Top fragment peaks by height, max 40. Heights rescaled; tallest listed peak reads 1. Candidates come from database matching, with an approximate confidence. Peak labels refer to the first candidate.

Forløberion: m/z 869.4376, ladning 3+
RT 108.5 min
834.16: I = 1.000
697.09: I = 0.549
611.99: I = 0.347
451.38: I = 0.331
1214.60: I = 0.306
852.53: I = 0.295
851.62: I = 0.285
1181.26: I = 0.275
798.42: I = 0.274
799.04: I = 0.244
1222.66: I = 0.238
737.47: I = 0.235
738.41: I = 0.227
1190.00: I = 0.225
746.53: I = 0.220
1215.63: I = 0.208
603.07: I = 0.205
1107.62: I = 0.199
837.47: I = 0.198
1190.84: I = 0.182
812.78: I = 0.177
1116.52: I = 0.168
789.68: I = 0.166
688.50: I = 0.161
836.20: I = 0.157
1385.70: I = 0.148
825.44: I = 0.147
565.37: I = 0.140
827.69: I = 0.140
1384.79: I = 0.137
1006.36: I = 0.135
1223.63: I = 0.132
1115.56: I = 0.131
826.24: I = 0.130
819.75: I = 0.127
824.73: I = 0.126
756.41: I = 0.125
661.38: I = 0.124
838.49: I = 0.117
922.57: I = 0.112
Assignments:
ion	m/z
y1	451.38
y2	565.37
y8^2+	611.99
y9^2+	661.38
y10^2+	697.09
y4	737.47
y11^2+	746.53
b7	837.47
b7 isotope	838.49
y5	852.53
y17-H2O^2+	1107.62
b9	1115.56
y17^2+	1116.52
y18-H2O^2+	1181.26
y18^2+	1190.00
b10	1214.60
b10 isotope	1215.63
y8	1222.66
y8 isotope	1223.63
b12	1384.79
b12 isotope	1385.70
First choice: NIFESFVDYVAVEQLDGDNK(+304.21)
How sure: 0.99
Mods: a TMTpro tag on K20 | Monoisotopic mass: 2605.2873 Da | Mass error: +1.4 ppm | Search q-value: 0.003 | From protein: Ubiquitin carboxyl-terminal hydrolase 7 (USP7, Q93009) | Location: 359-378 | Organism: Homo sapiens | Precursor neutral mass: 2605.291 Da | Order not shown by the fragments: N1-I2, E4-V7, D8-Y9, E13-L15, G17-D18

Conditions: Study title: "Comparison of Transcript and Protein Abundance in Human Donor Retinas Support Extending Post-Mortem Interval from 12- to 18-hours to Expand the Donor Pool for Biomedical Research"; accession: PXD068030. The sample was taken from Homo sapiens. Recorded for this sample: material: retina (macular punch inferior to fovea); mixed in multiplex: post-mortem interval 12 h and 18 h, 7 donors; fraction: high pH fraction 23% acetonitrile. The protease used was trypsin. The instrument was Orbitrap Eclipse, and the fragmentation method was CID. Expect fragment mass errors of up to 0.5 m/z.